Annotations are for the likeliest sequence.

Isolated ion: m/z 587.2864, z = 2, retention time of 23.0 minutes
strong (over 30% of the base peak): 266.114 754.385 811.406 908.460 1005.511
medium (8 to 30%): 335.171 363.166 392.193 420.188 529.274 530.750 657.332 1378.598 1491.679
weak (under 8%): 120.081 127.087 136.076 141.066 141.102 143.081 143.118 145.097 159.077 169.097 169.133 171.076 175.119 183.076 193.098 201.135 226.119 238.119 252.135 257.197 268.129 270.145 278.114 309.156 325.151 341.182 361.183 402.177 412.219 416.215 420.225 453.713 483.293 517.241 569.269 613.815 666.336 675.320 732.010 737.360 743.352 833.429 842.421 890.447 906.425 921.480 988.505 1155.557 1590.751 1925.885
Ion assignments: 754.385 is y8, 811.406 is y9, 420.188 is b5, 335.171 is a4, 529.274 is y5, 363.166 is b4, 392.193 is a5, 657.332 is y7, 175.119 is y1, 361.183 is y3, 226.119 is int GPA, 169.097 is int PA, 569.269 is y6-17, 141.102 is int PA-28, 737.360 is y8-17, 517.241 is b6, 402.177 is b5-18, 159.077 is b2, 120.081 is imm. F, 141.066 is b2-18
Plausible peptides:
1. TGFGGPAGAPGER: very high
PTMs: none | Calculated monoisotopic mass: 1172.5574 Da | Precursor error: +0.7 ppm | Backbone bonds with an ion: 7 of 12 | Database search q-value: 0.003 | Observed mass: 1172.558 Da | Specificity: one end was not made by the enzyme | Residues the ladder does not order: T1-G2, F3-G4, A7-G8, A9-P10, G11-E12

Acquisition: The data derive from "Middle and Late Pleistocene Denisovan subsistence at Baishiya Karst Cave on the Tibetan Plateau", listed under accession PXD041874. Proteins were subjected to digestion with trypsin. The measurements were made on Orbitrap Exploris 480.